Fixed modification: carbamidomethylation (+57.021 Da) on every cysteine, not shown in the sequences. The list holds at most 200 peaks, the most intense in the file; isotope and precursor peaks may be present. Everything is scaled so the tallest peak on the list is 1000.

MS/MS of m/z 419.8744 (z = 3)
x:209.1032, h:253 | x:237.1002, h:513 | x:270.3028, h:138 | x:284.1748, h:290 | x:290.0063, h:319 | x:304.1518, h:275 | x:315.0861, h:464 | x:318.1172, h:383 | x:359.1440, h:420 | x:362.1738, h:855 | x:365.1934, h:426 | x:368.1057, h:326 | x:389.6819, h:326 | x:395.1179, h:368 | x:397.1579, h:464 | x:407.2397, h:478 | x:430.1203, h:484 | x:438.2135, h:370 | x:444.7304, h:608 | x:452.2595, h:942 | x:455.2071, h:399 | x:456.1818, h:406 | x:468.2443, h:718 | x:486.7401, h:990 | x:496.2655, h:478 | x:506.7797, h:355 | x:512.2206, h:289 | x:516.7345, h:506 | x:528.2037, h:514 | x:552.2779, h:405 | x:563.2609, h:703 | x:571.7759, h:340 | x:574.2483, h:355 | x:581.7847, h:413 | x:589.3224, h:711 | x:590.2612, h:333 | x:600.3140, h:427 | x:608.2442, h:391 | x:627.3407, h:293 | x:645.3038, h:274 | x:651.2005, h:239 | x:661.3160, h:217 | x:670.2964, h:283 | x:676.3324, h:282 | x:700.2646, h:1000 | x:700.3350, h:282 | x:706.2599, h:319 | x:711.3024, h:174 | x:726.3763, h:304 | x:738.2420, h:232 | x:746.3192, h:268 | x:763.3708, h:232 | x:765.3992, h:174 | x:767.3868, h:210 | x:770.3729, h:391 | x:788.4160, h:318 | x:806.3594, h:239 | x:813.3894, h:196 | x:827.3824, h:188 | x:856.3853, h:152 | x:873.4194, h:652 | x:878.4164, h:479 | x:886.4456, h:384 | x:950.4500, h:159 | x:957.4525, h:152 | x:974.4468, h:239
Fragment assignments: 486.7401 [y8++]; 452.2595 [y4+]; 468.2443 [b5-CH4SO+]; 589.3224 [y5+]; 873.4194 [y7+]; 571.7759 [y10-H2O++]; 726.3763 [y6+]; 284.1748 [y2+]; 806.3594 [b7+]; 974.4468 [b9+]; 856.3853 [y7-NH3+]
Sequence: PSTVM(+15.99)HHPAHK [confident, 98%]
Molecular formula: C54H84N18O15S; Bonds covered: 6 of 10; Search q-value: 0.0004; Peptide ends: one end was not made by the enzyme

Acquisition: The sample analysed here came from Mus musculus. Sample details: treatment: proximity-dependent biotinylation of Lima1 interactors; extract: anti-biotin antibody enrichment of biotinylated peptides. The digest was prepared with trypsin. The peptides were measured on timsTOF Pro. Peaks come from MaxQuant's processed lists, in which most multiply charged fragments are given as 1+.